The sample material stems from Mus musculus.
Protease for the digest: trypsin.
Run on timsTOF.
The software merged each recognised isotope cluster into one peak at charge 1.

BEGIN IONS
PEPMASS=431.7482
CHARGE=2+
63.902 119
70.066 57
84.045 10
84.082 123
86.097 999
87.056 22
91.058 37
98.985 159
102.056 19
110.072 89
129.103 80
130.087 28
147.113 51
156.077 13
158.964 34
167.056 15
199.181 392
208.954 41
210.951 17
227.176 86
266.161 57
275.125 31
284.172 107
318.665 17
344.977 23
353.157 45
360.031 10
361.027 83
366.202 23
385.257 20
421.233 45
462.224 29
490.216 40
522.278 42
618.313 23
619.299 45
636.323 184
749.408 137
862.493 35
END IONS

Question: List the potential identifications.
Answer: LLNTHHK
Confidence: firm

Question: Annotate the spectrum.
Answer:
- 86.097: Imm-L/I
- 199.181: a2
- 636.323: y5
- 749.408: y6
- 84.082: Imm-K-NH3
- 284.172: y2
- 110.072: Imm-H
- 227.176: b2
- 129.103: y1-H2O
- 266.161: y2-H2O
- 147.113: y1
- 619.299: y5-NH3
- 421.233: y3
- 353.157: int NTH
- 522.278: y4
- 490.216: int NTHH
- 862.493: precursor
- 275.125: int HH
- 130.087: y1-NH3
- 618.313: y5-H2O
- 366.202: y6-H2O^2
- 87.056: Imm-N
- 318.665: y5^2

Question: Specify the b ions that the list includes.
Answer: b2.

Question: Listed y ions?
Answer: y1, y2, y3, y4, y5 and y6.

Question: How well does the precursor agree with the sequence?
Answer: The expected m/z is 431.7483, making the error -0.3 ppm.